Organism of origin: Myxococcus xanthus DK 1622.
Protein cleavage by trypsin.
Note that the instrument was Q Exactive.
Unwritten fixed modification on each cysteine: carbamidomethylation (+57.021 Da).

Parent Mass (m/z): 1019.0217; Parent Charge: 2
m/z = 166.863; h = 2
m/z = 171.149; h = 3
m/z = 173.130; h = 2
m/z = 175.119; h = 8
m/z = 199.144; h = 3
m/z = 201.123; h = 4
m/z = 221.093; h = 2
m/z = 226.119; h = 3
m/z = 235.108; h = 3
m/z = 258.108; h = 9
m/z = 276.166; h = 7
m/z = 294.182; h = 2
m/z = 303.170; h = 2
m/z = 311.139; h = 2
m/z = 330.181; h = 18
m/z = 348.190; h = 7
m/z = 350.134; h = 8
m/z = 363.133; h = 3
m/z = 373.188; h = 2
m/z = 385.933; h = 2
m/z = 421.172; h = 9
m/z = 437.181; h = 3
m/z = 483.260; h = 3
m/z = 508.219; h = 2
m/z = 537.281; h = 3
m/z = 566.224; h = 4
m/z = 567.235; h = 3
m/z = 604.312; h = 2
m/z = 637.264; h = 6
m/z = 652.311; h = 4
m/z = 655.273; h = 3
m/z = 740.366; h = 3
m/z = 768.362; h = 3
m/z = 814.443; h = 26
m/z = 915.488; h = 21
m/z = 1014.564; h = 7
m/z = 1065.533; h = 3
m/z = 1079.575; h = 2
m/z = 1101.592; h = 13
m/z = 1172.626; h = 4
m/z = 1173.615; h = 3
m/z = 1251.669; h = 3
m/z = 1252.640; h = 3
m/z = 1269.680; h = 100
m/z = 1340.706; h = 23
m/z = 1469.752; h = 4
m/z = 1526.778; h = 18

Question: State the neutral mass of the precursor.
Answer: 2036.029 Da, calculated as (m/z − 1.00728) × 2.

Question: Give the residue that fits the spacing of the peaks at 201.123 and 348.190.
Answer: The observed gap, 147.067, agrees with the residue mass of phenylalanine (F), 147.068.

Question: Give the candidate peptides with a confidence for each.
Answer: LSFYGEAPASVTPLRQETA (high)

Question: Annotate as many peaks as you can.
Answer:
m/z 604.312: y5
m/z 814.443: y7
m/z 915.488: y8
m/z 1014.564: y9
m/z 1101.592: y10
m/z 1172.626: y11
m/z 1269.680: y12
m/z 1340.706: y13
m/z 1469.752: y14
m/z 1526.778: y15
m/z 201.123: b2
m/z 348.190: b3
m/z 768.362: b7
m/z 1251.669: y12-H2O
m/z 1252.640: y12-NH3
m/z 330.181: b3-H2O
m/z 173.130: a2
m/z 740.366: a7
m/z 221.093: internal YG
m/z 235.108: internal SF
m/z 258.108: internal QE
m/z 311.139: internal FY
m/z 350.134: internal YGE
m/z 421.172: internal YGEA

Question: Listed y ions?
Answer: y5, y7, y8, y9, y10, y11, y12, y13, y14 and y15.

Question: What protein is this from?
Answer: ABC transporter, ATP-binding protein (MXAN_1377, Q1DCI9), residues 254 to 272.